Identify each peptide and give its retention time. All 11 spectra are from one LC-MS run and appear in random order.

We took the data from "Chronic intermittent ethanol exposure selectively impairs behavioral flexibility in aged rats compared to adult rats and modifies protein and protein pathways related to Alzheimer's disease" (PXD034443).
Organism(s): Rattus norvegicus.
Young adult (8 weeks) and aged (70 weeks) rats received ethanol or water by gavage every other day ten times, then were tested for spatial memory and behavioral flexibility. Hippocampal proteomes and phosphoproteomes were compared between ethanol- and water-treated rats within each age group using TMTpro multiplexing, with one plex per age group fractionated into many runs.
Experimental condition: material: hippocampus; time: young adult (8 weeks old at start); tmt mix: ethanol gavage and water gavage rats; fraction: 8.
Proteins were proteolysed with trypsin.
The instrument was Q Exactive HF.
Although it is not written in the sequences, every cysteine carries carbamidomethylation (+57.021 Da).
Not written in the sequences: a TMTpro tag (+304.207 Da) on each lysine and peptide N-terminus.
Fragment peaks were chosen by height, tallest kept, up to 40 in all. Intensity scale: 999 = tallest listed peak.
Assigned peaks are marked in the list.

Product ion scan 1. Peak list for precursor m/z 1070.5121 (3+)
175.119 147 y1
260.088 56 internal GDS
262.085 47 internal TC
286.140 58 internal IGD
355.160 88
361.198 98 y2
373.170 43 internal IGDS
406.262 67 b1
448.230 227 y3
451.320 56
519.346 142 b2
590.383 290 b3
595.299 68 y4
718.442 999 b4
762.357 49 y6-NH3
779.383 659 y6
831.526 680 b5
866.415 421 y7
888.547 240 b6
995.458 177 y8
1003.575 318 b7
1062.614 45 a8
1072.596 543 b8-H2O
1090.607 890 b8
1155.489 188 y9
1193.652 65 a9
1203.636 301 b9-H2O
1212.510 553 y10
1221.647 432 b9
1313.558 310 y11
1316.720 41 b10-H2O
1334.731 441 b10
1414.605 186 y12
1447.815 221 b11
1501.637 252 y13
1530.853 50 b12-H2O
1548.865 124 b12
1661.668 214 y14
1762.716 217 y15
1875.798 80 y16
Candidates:
1) TLAQIGDSMLLTCSTTGCESPSFSWR | 0.99
RT (min): 103.7

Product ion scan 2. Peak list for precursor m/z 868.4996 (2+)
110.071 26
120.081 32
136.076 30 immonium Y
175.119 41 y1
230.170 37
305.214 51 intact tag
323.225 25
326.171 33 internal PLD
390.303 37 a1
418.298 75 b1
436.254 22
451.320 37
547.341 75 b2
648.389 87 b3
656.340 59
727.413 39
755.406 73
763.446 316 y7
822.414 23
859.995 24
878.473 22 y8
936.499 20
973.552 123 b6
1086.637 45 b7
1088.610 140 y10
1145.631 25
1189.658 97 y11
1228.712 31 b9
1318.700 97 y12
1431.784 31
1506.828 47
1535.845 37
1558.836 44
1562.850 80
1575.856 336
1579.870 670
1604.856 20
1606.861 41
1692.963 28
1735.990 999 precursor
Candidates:
1) LETPLDLAALYGR | 0.99
RT (min): 102.8

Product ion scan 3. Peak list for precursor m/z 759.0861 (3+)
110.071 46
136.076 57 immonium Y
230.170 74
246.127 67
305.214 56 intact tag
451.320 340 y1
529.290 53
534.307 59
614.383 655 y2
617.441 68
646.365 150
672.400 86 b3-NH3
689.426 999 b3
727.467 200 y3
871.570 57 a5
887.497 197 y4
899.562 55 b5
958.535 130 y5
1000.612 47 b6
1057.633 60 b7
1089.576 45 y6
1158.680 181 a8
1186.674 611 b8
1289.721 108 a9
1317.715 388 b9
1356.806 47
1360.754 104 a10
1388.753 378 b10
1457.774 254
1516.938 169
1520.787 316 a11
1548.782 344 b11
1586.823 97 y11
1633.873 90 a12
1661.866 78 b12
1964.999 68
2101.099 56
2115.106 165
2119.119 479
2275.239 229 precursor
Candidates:
1) RLDPLTGEMACIYK | 0.99
RT (min): 83.4

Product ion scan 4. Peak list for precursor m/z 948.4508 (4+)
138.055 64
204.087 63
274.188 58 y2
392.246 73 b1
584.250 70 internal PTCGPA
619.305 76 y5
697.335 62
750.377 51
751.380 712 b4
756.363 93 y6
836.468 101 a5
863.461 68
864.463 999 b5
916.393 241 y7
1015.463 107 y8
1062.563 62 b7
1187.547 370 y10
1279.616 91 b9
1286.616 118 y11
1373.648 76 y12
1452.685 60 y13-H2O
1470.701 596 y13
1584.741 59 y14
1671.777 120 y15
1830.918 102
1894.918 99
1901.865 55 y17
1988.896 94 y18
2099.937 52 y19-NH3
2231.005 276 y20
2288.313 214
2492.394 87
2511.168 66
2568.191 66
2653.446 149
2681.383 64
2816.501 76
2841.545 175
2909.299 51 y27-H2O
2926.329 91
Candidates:
1) SETEIPTCGPALNQSTESNPSVATVCHSEEVR | 0.99
RT (min): 66.7

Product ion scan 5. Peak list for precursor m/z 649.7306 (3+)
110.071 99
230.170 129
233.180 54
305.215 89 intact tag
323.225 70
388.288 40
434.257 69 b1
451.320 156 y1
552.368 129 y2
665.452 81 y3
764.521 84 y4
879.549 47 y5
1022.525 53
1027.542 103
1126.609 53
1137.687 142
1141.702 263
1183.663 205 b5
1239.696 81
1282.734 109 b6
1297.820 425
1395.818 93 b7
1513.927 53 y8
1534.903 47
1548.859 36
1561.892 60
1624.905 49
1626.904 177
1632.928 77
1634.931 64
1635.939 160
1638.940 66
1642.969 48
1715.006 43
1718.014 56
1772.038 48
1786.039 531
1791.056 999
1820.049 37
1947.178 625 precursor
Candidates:
1) EAMKDVITK | 0.99
RT (min): 63.8

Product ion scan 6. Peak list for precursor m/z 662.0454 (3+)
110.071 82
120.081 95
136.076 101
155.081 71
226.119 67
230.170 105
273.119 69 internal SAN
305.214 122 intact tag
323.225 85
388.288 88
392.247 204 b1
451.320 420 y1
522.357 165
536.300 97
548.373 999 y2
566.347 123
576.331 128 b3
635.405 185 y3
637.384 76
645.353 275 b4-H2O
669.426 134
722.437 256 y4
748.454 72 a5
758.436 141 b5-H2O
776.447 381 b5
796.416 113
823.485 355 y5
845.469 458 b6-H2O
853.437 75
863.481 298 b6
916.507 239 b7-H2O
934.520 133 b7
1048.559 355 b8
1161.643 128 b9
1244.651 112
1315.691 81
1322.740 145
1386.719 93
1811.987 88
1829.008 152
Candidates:
1) SPSSLSANITSSPK | 0.99
RT (min): 65.2

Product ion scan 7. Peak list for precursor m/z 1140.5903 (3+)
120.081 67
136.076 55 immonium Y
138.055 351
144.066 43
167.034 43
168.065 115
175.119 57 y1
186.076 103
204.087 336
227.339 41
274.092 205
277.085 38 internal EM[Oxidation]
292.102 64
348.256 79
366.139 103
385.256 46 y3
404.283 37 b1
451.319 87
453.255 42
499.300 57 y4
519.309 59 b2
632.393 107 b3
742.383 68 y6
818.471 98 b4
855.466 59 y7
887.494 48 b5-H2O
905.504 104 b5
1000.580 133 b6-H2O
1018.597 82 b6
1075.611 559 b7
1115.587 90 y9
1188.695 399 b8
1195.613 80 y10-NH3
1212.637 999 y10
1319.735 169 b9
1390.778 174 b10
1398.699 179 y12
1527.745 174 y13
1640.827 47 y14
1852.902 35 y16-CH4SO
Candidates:
1) VDIWSLGIMAIEM[Oxidation]IEGEPPYLNENPLR | 0.99
RT (min): 109.0

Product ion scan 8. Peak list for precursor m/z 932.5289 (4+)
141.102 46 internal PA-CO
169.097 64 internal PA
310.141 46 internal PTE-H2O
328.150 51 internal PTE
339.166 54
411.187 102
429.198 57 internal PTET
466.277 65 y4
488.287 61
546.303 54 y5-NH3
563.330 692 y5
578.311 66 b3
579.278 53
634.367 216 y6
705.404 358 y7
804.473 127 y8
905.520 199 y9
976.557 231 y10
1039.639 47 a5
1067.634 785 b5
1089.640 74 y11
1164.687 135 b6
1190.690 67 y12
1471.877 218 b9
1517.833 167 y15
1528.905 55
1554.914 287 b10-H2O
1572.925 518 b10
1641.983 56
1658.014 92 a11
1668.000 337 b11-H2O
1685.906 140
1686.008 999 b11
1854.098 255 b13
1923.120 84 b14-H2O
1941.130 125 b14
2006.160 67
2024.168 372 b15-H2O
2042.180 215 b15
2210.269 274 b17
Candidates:
1) GTDGKPPPLTLPASTPAPTETLATVAAPPPPR | 0.99
RT (min): 91.5

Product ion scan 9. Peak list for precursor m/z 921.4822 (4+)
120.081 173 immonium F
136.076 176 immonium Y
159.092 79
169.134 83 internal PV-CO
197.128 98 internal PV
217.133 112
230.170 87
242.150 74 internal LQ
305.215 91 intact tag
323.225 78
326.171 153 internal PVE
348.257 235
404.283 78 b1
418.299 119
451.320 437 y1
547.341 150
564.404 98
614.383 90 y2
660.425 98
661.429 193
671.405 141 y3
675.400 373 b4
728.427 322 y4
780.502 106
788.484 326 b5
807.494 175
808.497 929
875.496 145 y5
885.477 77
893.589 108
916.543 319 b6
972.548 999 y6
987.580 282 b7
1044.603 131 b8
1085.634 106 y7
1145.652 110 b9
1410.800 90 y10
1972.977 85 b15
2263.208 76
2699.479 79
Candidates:
1) VAAELQAGTCYINNYNVSPVELPFGGYK | 0.99
RT (min): 105.7

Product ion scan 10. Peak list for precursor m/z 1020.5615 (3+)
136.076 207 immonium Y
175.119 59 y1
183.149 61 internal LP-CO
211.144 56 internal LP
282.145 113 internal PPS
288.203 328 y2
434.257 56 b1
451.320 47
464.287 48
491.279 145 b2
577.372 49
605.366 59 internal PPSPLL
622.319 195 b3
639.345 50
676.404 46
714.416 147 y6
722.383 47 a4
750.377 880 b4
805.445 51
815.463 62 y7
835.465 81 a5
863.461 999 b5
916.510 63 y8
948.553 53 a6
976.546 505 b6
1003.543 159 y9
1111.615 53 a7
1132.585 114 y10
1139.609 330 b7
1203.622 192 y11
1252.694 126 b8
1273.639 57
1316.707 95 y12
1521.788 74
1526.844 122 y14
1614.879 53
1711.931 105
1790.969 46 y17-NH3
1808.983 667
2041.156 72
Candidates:
1) EGMQLIYLPPSPLLAESTTPITDIR | 0.99
RT (min): 106.7

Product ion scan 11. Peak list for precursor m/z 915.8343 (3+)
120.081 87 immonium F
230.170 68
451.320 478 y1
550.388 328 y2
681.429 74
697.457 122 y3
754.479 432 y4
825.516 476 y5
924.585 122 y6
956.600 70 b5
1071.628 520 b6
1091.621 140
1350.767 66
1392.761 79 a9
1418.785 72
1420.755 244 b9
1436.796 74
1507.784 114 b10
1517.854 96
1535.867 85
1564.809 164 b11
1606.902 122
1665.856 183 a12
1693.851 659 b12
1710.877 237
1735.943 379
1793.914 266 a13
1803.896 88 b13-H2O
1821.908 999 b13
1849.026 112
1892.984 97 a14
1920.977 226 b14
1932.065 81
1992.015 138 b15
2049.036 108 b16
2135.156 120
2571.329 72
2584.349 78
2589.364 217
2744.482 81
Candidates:
1) RPWLVDYGESGEQVAGFVK | 0.99
RT (min): 89.2